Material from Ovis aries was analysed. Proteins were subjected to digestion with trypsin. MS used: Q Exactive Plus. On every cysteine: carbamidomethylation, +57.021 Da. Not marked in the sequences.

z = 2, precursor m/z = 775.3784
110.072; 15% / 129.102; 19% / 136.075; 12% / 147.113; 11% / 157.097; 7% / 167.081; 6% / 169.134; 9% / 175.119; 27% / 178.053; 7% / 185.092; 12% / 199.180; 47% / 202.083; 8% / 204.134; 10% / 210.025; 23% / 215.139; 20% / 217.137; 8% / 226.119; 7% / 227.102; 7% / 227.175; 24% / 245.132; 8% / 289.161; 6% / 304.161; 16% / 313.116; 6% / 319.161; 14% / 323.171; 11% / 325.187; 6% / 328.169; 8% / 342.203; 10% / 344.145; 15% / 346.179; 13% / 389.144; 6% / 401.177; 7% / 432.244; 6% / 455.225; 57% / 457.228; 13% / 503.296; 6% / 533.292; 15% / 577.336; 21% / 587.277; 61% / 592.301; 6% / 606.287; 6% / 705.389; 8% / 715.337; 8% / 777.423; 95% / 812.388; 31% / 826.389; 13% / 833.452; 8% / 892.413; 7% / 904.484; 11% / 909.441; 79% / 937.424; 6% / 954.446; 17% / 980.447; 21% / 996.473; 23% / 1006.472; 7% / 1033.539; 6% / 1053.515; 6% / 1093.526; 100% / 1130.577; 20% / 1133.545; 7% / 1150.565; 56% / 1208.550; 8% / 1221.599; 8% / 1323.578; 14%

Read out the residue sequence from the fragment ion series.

The precursor at m/z 775.3784 with charge 2+ has a neutral mass of 1548.742 Da.

y ladder (C-terminus first), start = water + proton (19.018):
y1 175.119: +156.101 = R
y2 304.161: +129.042 = E
y ion 587.277: +283.116 = a gap consistent with P + W
y ion 715.337: +128.060 = Q
y ion 812.388: +97.051 = P
y ion 909.441: +97.053 = P
y ion 996.473: +87.032 = S
y ion 1093.526: +97.053 = P
y ion 1208.550: +115.024 = D
y ion 1323.578: +115.028 = D
From the final y ion to the full peptide (MH+): 226.17 = maybe L/I + L/I

In the b series, reading runs from the N-terminus and begins at a proton (1.007):
b2 227.175: +226.168 = maybe L/I + L/I
b3 342.203: +115.028 = D
b4 457.228: +115.025 = D

Partial sequence: [gap 226.168]DDPSPPQ[gap 283.116]ER.

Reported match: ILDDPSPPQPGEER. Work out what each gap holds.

226.168: IL, 226.168 by calculation
283.116: PGE, 283.117 by calculation
The whole peptide comes to 1548.742 Da, against 1548.742 measured.

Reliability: confident, 99%
Peak identities: 175.119 y1, 304.161 y2, 587.277 y5, 715.337 y6, 812.388 y7, 909.441 y8, 455.225 y8(2+), 996.473 y9, 1093.526 y10, 1208.550 y11, 1323.578 y12, 227.175 b2, 342.203 b3, 457.228 b4, 892.413 y8-NH3, 199.180 a2, 157.097 int PS-CO, 167.081 int PS-H2O, 185.092 int PS, 226.119 int PQ, 323.171 int PPQ, 344.145 int LDD, 606.287 int PPQPGE